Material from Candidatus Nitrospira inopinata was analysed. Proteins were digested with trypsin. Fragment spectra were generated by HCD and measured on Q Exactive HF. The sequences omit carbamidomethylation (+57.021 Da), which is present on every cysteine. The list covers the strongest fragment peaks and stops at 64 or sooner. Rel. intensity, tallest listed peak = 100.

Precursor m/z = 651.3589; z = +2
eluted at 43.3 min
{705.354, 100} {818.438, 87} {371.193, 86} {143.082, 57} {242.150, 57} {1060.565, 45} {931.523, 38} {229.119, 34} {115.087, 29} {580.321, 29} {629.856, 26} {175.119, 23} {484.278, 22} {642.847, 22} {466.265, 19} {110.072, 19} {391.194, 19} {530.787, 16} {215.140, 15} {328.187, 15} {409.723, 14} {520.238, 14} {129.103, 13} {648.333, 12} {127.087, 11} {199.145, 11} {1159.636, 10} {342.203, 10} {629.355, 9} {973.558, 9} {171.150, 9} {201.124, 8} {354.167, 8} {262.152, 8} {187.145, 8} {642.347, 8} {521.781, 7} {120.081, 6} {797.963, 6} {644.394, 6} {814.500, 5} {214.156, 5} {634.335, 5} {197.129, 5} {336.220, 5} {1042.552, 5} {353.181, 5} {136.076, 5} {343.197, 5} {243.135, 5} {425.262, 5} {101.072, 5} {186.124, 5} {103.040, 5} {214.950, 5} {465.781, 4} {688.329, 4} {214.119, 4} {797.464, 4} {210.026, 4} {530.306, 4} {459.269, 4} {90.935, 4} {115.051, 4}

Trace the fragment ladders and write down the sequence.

A neutral mass of 1300.703 Da follows from the precursor at m/z 651.3589 with charge 2+.

y series, C-terminal residue first, counted from water plus a proton (19.018):
y2 262.152: +243.134 = tentatively D + K, or R + S, order unknown
y3 391.194: +129.042 = E
y4 520.238: +129.044 = E
y5 648.333: +128.095 = K
y6 705.354: +57.021 = G
y7 818.438: +113.084 = L/I
y8 931.523: +113.085 = L/I
y9 1060.565: +129.042 = E
y10 1159.636: +99.071 = V
What is left from the last y ion to MH+: 142.07 = perhaps A + A

The b ladder begins at 1.007 (a proton) and is read from the N-terminus:
b ion 143.082: +142.075 = perhaps A + A
b ion 242.150: +99.068 = V
b ion 371.193: +129.043 = E
b ion 484.278: +113.085 = L/I

These steps get as far as [gap 142.075]VELLGKEE[gap 243.134], leaving the gaps open. Mass does not tell L from I, so L stands for either.

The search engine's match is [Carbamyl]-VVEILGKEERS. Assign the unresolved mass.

[Carbamyl]-V accounts for the 142.075 gap (calc. 142.074).
RS accounts for the 243.134 gap (calc. 243.133).
Total: 1300.699 Da calculated, 1300.703 Da from the precursor.

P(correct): 90%
Marked peaks:
115.087	a1
143.082	b1
186.124	GK internal
201.124	VE-CO internal
214.156	a2
215.140	EI-CO internal
229.119	VE internal
242.150	b2
243.135	EI internal
262.152	y2
342.203	VEI internal
343.197	a3
353.181	y6 2+
371.193	b3
391.194	y3
409.723	y7 2+
466.265	y8 2+
484.278	b4
520.238	y4
521.781	y9-H2O 2+
530.787	y9 2+
580.321	y10 2+
642.347	parent-H2O 2+
642.847	parent-NH3 2+
648.333	y5
688.329	y6-NH3
705.354	y6
818.438	y7
931.523	y8
1042.552	y9-H2O
1060.565	y9
1159.636	y10